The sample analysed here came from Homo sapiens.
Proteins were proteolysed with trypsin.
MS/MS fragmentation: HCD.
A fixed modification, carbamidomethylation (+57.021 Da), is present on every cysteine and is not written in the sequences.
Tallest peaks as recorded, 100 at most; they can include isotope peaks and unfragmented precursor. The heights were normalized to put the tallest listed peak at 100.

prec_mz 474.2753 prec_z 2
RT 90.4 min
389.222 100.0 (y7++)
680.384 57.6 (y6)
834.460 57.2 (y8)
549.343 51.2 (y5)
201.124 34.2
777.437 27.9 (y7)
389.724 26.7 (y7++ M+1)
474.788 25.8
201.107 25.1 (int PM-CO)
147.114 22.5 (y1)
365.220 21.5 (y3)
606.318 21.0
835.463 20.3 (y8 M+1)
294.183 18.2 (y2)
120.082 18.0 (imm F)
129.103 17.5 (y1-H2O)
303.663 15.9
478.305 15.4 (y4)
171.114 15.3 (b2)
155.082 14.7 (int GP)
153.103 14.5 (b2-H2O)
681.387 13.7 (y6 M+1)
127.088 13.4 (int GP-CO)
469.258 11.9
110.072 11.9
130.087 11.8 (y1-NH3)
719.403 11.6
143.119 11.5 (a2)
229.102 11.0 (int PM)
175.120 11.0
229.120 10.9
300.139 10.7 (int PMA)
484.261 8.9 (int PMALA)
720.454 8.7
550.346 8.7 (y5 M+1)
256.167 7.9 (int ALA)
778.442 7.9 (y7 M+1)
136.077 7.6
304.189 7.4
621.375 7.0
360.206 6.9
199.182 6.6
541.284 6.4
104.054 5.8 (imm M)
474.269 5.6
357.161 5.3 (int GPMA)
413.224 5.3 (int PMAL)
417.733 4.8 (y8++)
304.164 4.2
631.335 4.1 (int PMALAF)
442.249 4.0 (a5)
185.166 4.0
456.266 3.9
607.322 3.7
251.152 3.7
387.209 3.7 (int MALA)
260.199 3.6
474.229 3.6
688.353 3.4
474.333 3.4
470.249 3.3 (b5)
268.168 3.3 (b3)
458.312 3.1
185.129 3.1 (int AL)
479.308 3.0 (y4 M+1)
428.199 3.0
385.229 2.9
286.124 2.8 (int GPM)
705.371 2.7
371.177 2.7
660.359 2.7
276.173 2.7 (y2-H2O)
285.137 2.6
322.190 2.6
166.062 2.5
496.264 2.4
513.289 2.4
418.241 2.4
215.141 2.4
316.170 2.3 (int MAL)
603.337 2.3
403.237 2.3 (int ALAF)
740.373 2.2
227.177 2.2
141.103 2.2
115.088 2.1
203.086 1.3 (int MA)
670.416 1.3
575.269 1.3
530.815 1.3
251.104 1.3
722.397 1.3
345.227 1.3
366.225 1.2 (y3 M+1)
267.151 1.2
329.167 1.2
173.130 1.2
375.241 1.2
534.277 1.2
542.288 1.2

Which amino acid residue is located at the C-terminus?
Lysine [K].

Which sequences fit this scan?
1) LGPMALAFK, probability 99%

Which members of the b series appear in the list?
b2, b3 and b5.